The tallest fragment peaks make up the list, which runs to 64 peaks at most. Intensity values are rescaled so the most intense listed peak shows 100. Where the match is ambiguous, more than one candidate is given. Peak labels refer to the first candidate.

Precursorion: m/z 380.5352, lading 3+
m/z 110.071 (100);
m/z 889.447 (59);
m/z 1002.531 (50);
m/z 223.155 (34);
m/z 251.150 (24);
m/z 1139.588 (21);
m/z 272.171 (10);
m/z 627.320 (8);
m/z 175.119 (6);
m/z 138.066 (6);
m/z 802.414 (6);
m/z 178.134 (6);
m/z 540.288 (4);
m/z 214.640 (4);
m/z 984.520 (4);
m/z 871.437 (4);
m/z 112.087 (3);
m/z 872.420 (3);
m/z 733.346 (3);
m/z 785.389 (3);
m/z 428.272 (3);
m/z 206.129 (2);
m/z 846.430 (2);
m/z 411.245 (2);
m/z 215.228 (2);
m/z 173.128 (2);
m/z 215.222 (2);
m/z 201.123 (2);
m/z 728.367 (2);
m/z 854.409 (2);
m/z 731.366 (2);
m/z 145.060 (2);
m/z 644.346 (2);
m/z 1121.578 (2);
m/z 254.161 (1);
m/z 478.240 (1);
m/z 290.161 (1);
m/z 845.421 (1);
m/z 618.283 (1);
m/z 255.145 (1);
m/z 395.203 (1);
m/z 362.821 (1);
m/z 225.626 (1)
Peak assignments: 110.071 -> H immonium | 112.087 -> R-NH3 immonium | 145.060 -> internal SG | 173.128 -> internal LS-CO | 175.119 -> y1 | 201.123 -> internal LS | 206.129 -> y3-NH3 2+ | 214.640 -> y3 2+ | 223.155 -> a2 | 251.150 -> b2 | 254.161 -> y2-H2O | 255.145 -> y2-NH3 | 272.171 -> y2 | 395.203 -> b4 | 411.245 -> y3-NH3 | 428.272 -> y3 | 478.240 -> b5-H2O | 540.288 -> y4-NH3 | 627.320 -> y5-NH3 | 644.346 -> y5 | 728.367 -> y6-NH3 | 785.389 -> y7-NH3 | 802.414 -> y7 | 871.437 -> y8-H2O | 872.420 -> y8-NH3 | 889.447 -> y8 | 984.520 -> y9-H2O | 1002.531 -> y9 | 1139.588 -> parent
Best hit: HLSGTSERPR
Est. probability: 99%
Modifications: none
Elemental formula: C46H78N18O16
Theoretical neutral mass: 1138.5843 Da
Intensity explained: 92%
Bond coverage: 8 of 9
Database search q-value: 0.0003
Protein match: Large ribosomal subunit protein uL18 (rplR, P73305)
Location: 19-28
Protein's organism: Synechocystis sp.

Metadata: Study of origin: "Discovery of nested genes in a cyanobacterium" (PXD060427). The biological material was derived from Synechocystis sp. PCC 6803. Sample conditions: strain: PCC 6803 wild type; material: cells; genotype: wild type carrying rhamnose-inducible FLAG-tagged protein plasmid; medium: CD medium, high-density cultivation; time: 24 h after rhamnose induction; extract: anti-FLAG co-immunoprecipitation eluate. The peptides result from digestion with trypsin. Instrument: Q Exactive HF. The software merged each recognised isotope cluster into one peak at charge 1.